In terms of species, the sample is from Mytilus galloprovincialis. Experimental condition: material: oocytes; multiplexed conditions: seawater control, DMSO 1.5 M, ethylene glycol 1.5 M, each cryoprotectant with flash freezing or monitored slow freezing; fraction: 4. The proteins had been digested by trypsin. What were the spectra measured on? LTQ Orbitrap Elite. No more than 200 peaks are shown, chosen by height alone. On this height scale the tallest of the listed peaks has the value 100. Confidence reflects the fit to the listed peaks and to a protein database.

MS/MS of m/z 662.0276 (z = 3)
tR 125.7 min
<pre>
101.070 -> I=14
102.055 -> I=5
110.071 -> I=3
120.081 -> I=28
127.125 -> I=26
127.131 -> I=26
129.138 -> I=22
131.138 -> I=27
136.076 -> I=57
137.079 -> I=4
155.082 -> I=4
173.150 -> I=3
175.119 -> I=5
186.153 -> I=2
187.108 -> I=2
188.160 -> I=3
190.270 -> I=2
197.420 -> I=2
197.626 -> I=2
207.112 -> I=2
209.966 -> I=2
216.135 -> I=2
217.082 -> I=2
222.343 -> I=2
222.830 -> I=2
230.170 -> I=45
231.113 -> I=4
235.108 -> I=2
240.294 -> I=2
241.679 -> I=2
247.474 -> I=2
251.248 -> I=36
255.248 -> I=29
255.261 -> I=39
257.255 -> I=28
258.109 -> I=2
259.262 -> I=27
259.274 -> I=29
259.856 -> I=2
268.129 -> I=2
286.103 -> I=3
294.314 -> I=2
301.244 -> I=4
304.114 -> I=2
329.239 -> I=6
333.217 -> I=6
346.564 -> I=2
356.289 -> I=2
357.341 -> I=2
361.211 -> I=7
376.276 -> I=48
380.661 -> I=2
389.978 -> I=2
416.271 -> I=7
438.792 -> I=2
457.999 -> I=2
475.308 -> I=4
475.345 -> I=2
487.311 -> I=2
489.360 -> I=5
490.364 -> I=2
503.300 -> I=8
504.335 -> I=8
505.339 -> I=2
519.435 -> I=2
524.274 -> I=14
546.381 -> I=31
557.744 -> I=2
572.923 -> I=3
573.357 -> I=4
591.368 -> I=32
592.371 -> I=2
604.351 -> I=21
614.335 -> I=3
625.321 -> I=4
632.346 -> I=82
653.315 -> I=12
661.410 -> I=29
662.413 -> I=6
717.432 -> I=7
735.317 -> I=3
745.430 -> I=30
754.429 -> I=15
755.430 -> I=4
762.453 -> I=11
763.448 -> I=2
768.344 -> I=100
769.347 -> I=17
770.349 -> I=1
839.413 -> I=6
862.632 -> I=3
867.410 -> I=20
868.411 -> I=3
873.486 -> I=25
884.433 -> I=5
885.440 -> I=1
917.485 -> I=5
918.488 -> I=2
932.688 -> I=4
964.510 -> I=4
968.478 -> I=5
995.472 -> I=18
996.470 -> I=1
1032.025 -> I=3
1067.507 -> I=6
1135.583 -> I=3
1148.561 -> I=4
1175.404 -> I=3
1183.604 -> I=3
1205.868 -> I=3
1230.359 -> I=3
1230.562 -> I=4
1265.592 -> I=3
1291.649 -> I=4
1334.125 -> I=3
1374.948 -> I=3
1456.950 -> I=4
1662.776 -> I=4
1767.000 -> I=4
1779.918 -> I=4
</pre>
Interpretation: [TMT6plex]-VSSELQFDSTDGIK[TMT6plex]
Confidence: 0.99
Modified residues: a TMT 6/10/11-plex tag on the N-terminus and a TMT 6/10/11-plex tag on K14
Elemental formula: C81[13C]8H144N18[15N]2O30
Calculated monoisotopic mass: 1983.0566 Da
Intensity explained: 41%
Fragment annotation: 101.07 = immonium Q; 102.06 = immonium E; 120.08 = immonium F; 127.13 = reporter; 127.13 = reporter; 129.14 = reporter; 131.14 = reporter; 230.17 = intact tag; 286.10 = int(SSE-H2O); 301.24 = a1; 304.11 = int(SSE); 329.24 = b1; 376.28 = y1; 416.27 = b2; 475.31 = a3; 489.36 = y2; 490.36 = y2 isotope; 503.30 = b3; 546.38 = y3; 604.35 = a4; 614.34 = b4-H2O; 632.35 = b4; 717.43 = a5; 745.43 = b5; 762.45 = y5; 873.49 = b6; 964.51 = y7; 1135.58 = b8
Likely co-fragmented peptide: [TMT6plex]-MYEDVQAYYSQK[TMT6plex] [z=3] - 504.34 = y2; 524.27 = b2; 591.37 = y3; 653.32 = b3; 754.43 = y4; 768.34 = b4; 867.41 = b5; 995.47 = b6